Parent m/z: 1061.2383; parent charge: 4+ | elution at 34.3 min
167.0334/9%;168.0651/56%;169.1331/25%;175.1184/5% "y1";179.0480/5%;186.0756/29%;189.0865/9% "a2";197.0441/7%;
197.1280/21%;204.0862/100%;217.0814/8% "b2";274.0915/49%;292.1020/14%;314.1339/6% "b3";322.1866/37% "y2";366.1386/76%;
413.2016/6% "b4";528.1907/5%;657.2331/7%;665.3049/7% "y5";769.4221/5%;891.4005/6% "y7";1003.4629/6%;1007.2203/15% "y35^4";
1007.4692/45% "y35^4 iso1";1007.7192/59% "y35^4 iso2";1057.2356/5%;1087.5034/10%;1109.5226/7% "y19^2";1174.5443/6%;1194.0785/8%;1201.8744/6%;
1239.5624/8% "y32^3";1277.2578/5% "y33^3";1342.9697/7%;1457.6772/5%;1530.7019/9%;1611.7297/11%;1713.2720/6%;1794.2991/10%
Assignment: SEPVINNDNPLESNDEKEGQEATC[+57.0215]SRPQIVPEPMDFR
Assignment confidence: probable, 90%
Mods: carbamidomethylation on C24 | Share of listed intensity explained: 31% | Cleavages seen: 9 of 36 | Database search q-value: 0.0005 | Neutral mass: 4240.924 Da | Order not fixed by the main ion series: S1-E2, N6-E18, G19-V30, P31-E32, P33-D35

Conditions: The protease used was trypsin. Fragment ions were generated by HCD.